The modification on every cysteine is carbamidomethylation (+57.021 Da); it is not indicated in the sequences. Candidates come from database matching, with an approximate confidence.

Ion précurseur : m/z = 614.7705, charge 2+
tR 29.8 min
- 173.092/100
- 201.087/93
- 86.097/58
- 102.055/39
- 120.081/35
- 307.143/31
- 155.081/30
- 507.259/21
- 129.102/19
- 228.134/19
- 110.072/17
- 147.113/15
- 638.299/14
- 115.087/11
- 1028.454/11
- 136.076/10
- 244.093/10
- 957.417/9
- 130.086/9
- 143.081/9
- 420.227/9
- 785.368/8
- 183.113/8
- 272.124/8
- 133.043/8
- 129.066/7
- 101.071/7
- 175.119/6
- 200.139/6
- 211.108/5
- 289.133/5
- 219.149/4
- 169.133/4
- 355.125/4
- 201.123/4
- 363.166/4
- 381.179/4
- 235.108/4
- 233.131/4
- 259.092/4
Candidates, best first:
1. AEAGDFMSLCK	firm
Molecular formula: C51H81N13O18S2
Theoretical neutral mass: 1227.5264 Da
Mass error: +0.0 ppm
Explained intensity: 78%
Protein: Uroporphyrinogen decarboxylase (hemE, B6ENB7)
Residues: 41-51
Protein's organism: Aliivibrio salmonicida
Precursor neutral mass: 1227.526 Da
Stretches of unproven order: A1-E2, G4-D5
Interpreted peaks:
86.097: imm(L/I)
101.071: internal AG-CO
102.055: imm(E)
120.081: imm(F)
129.066: internal AG
129.102: y1-H2O
130.086: y1-NH3
133.043: imm(C(cam))
147.113: y1
173.092: a2
183.113: internal SL-H2O
201.087: b2
201.123: internal SL
244.093: internal AGD
272.124: b3
289.133: y2-H2O
307.143: y2
420.227: y3
507.259: y4
638.299: y5
785.368: y6
957.417: y8
1028.454: y9

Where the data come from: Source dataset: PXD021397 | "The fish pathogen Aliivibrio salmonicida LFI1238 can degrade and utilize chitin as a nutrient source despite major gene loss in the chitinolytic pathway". Organism of origin: Aliivibrio salmonicida LFI1238. Sample details: strain: LFI1238; medium: minimal medium with 1% beta-chitin as sole carbon source; time: mid-exponential phase. Digest: trypsin. Spectra from Q Exactive, fragmentation method HCD.